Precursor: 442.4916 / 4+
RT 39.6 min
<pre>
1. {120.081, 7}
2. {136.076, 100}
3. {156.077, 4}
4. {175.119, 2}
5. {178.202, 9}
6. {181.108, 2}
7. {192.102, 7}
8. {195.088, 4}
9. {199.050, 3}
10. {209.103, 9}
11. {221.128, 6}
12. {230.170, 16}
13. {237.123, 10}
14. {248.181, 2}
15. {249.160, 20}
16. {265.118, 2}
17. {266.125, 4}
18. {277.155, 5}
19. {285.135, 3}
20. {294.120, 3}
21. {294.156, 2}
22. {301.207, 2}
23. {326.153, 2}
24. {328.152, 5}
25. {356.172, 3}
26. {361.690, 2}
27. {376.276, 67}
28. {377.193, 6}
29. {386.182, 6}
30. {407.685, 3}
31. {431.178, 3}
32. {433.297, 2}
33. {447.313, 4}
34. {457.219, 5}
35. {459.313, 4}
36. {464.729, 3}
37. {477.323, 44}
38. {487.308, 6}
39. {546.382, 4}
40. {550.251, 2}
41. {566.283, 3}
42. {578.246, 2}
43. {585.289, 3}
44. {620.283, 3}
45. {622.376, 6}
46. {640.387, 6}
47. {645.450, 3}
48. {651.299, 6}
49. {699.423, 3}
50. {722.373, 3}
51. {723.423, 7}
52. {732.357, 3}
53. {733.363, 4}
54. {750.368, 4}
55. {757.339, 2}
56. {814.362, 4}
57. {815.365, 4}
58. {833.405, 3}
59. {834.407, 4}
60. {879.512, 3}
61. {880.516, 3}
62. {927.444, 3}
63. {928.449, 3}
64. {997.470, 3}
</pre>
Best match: IYTFHAHGVTYTK(tmt) - high, 99%
Monoisotopic mass: 1765.9354 Da
Explained intensity: 72%
Precursor neutral mass: 1765.937 Da
Stretches of unproven order: I1-Y2, T3-A6, H7-G8, V9-T10
Marked peaks: {"F immonium": 120.081, "Y immonium": 136.076, "internal-HA-28": 181.108, "internal-HG": 195.088, "internal-HA": 209.103, "tag ion": 230.170, "internal-YT-28": 237.123, "a2": 249.160, "internal-YT": 265.118, "internal-AHG": 266.125, "b2": 277.155, "internal-FH": 285.135, "internal-HGV": 294.156, "internal-FHA": 356.172, "y1": 376.276, "internal-TFH": 386.182, "internal-TFHA": 457.219, "y2-18": 459.313, "y2": 477.323, "y3-18": 622.376, "y3": 640.387, "y4-18": 723.423, "b6": 733.363, "y6-18": 879.512, "y6-18 M+1": 880.516, "b8": 927.444, "b8 M+1": 928.449}

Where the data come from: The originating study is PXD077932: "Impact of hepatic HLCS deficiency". Organism of origin: Mus musculus. Protein digestion was performed with trypsin. Fragmentation was carried out by HCD, with Orbitrap Fusion Lumos as the instrument.